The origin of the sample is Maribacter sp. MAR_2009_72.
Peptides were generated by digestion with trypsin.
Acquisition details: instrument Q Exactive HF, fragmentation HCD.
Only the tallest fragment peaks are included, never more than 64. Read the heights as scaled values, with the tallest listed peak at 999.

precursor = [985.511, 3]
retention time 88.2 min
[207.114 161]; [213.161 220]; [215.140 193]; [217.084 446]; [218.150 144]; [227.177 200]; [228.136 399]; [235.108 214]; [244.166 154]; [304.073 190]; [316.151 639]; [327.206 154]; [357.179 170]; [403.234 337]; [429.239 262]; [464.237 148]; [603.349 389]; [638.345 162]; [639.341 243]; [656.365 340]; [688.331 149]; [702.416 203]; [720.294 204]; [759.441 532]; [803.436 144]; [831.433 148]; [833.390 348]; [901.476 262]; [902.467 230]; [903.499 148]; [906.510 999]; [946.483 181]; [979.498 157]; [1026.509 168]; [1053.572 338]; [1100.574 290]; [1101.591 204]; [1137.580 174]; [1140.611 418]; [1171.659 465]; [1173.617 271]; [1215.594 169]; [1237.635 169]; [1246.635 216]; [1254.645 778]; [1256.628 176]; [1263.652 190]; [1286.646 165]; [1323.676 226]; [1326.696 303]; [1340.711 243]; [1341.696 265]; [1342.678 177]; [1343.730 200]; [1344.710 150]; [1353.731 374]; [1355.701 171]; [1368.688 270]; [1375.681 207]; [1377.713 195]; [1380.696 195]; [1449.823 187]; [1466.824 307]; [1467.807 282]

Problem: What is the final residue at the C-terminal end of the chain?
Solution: Lysine (K).

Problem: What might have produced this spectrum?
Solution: SEVLNLFQDSQNILVNSFFGVSLNAAK
Conf.: high

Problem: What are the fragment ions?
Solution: int SF-CO = 207.114 | int VL = 213.161 | b2 = 217.084 | y2 = 218.150 | int IL = 227.177 | int LN = 228.136 | int SF = 235.108 | b3 = 316.151 | int VLN = 327.206 | y4 = 403.234 | b4 = 429.239 | y6 = 603.349 | b6-H2O = 638.345 | b6-NH3 = 639.341 | b6 = 656.365 | y7 = 702.416 | y8 = 759.441 | b7 = 803.436 | y9 = 906.510 | precursor-H2O^3 = 979.498 | y10 = 1053.572 | y11 = 1140.611 | y12-NH3 = 1237.635 | y12 = 1254.645 | y23^2 = 1263.652 | y13 = 1353.731 | b12 = 1375.681 | y14 = 1466.824